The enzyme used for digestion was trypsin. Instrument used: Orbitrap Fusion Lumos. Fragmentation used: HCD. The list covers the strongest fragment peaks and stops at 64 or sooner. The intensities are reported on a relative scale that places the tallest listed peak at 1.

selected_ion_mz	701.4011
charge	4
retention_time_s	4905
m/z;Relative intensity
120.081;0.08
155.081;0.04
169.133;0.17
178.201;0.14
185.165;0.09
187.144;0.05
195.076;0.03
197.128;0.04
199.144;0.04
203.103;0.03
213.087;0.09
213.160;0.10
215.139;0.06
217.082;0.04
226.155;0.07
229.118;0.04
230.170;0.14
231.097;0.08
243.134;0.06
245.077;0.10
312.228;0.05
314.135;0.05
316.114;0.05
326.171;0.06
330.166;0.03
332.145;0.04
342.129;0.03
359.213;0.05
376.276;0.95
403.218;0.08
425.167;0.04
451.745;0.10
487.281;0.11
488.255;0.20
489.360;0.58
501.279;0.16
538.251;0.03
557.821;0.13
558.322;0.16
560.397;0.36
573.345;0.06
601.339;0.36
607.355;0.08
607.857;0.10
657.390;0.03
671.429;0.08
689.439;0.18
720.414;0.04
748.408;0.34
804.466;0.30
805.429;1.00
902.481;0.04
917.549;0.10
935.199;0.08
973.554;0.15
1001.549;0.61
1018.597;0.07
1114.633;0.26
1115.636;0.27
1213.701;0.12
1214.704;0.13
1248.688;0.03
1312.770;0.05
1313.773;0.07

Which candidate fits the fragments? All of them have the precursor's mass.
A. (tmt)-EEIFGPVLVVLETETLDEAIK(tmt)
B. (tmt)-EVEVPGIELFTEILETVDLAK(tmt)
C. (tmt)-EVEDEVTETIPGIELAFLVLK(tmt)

A - (tmt)-EEIFGPVLVVLETETLDEAIK(tmt).

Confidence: firm, 99%
Peak labels: [(805.429, "b5"), (376.276, "y1"), (1001.549, "b7"), (489.360, "y2"), (560.397, "y3"), (601.339, "b3"), (748.408, "b4"), (804.466, "y5"), (1115.636, "b8 iso1"), (1114.633, "b8"), (488.255, "b2"), (689.439, "y4"), (169.133, "int PV-28"), (973.554, "a7"), (230.170, "whole tag"), (1214.704, "b9 iso1"), (1213.701, "b9"), (245.077, "int DE"), (917.549, "y6"), (213.160, "int VL"), (213.087, "int ET-18"), (185.165, "int VL-28"), (120.081, "F immonium"), (231.097, "int ET"), (671.429, "y4-18"), (1018.597, "y7"), (1313.773, "b10 iso1"), (573.345, "a3"), (215.139, "int TL"), (243.134, "int EI"), (314.135, "int TET-18"), (316.114, "int DEA"), (359.213, "b1"), (187.144, "int TL-28"), (1312.770, "b10"), (312.228, "int VLV"), (155.081, "int GP"), (720.414, "a4"), (902.481, "b6"), (197.128, "int PV"), (332.145, "int TET"), (199.144, "int VV"), (217.082, "int DE-28"), (229.118, "int LD"), (330.166, "int TLD"), (1248.688, "y9"), (203.103, "int ET-28")]